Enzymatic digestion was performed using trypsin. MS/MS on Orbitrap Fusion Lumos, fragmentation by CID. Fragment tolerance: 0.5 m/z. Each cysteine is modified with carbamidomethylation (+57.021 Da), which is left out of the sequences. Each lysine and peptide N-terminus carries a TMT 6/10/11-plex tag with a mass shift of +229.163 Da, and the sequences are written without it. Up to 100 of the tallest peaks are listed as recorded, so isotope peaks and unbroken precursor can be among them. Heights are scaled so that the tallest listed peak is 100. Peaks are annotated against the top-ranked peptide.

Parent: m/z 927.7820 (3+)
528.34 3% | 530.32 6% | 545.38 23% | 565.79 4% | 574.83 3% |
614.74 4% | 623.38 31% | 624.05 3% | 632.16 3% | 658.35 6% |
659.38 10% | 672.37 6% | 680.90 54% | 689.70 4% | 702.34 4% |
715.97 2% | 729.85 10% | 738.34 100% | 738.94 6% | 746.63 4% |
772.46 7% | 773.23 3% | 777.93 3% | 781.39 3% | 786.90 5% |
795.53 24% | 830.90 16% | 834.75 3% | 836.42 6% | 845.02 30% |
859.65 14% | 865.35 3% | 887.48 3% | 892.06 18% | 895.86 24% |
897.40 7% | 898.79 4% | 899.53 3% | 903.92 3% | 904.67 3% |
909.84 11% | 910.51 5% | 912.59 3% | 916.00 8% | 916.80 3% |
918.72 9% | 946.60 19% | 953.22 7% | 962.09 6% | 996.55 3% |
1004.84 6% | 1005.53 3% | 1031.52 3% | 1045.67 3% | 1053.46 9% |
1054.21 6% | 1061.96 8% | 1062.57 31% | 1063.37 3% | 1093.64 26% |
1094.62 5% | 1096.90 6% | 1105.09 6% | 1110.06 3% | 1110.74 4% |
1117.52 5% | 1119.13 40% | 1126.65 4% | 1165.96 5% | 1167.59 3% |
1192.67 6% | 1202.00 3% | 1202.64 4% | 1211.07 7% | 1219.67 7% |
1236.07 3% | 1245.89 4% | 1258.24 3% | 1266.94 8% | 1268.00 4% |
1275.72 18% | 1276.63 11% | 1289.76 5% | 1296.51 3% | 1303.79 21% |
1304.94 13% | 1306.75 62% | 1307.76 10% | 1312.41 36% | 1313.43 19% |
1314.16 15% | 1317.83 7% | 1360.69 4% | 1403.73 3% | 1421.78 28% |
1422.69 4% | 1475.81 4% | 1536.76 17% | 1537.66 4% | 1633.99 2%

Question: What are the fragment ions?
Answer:
| m/z | ion |
|---|---|
| 545.38 | y5 |
| 658.35 | y6 |
| 772.46 | y7 |
| 859.65 | y8 |
| 946.60 | y9 |
| 1093.64 | y10 |
| 1192.67 | y11 |
| 1306.75 | y12 |
| 1421.78 | y13 |
| 1536.76 | y14 |
| 1126.65 | y18^2 |
| 1219.67 | y20^2 |
| 530.32 | b3 |
| 659.38 | b4 |
| 1245.89 | b7 |
| 623.38 | b7^2 |
| 1360.69 | b8 |
| 680.90 | b8^2 |
| 1475.81 | b9 |
| 738.34 | b9^2 |
| 795.53 | b10^2 |
| 845.02 | b11^2 |
| 918.72 | b12^2 |
| 962.09 | b13^2 |
| 1119.13 | b16^2 |
| 1275.72 | b19^2 |
| 528.34 | y5-NH3 |
| 1094.62 | y10+i |
| 1307.76 | y12+i |
| 1422.69 | y13+i |
| 1537.66 | y14+i |

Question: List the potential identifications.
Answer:
#1 NGEENKDDDNVFSSNLPSEGR 99%

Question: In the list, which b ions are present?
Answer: b3, b4, b7, b8, b9, b10, b11, b12, b13, b16 and b19.